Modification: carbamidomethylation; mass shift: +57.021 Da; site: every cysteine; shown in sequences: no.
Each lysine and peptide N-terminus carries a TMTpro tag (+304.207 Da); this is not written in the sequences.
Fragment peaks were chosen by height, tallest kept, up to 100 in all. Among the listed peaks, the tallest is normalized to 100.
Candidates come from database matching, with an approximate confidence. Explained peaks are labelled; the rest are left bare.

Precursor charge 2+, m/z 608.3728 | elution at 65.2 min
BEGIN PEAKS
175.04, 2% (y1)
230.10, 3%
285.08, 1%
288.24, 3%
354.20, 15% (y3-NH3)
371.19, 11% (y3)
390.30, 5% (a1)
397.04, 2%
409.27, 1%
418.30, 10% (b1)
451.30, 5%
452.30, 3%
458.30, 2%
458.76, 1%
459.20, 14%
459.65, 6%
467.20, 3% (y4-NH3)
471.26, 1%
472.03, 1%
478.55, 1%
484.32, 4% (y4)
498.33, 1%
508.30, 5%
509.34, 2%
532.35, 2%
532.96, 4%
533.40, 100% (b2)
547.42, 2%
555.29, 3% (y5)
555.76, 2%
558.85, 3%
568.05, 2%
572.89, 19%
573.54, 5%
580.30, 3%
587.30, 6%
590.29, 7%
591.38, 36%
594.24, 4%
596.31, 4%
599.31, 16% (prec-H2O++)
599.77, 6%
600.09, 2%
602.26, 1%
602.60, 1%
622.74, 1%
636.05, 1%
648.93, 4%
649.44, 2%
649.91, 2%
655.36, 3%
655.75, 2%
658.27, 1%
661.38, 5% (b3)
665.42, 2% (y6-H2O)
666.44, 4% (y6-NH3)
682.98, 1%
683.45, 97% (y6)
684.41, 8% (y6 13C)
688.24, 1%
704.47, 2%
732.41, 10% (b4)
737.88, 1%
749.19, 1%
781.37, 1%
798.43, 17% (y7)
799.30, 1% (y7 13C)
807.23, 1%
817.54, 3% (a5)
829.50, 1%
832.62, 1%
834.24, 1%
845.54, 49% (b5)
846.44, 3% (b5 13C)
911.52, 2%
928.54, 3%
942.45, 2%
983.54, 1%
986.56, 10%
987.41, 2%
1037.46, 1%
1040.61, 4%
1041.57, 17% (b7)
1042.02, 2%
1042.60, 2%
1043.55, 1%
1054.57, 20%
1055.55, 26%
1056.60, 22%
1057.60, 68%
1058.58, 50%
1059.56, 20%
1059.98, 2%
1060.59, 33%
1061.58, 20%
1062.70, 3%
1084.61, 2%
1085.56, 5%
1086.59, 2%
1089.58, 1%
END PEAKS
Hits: {"LDQALPVR": "high, 99%"}
Chemical formula: C48[13C]7H95N13[15N]2O15
Share of listed intensity explained: 43%
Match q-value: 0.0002
Protein: Protein acetyltransferase (KY5_7217, A0A291QLA6)
Taxon: Streptomyces formicae
Precursor neutral mass: 1214.731 Da

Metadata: Material from Streptomyces formicae was analysed. Sample details: material: whole-cell biomass; medium: SFM agar; time: 5 days growth. Protein digestion was performed with trypsin. The instrument was Orbitrap Eclipse, and the fragmentation method was CID. Low-resolution MS/MS; allow 0.5 m/z on fragment masses.